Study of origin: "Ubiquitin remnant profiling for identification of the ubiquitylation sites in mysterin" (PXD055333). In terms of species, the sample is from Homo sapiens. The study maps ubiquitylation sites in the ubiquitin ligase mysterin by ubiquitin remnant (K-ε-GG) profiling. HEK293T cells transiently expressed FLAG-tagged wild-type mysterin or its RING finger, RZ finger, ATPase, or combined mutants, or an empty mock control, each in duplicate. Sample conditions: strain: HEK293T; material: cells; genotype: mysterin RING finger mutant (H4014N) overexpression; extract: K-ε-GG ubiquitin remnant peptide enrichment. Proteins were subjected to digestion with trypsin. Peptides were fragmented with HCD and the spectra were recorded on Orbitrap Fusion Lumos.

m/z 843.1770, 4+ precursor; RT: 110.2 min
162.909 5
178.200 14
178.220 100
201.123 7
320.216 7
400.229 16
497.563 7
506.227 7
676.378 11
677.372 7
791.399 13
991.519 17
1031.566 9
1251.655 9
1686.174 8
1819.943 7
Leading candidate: NLYDIGEQLDSEDLASLK(+114.04)FLSLDYIPQR [60%]
Observed mass: 3368.679 Da
Identified fragments:
400.229  y3
676.378  y5
791.399  y6
991.519  y8
1251.655  y10
506.227  b4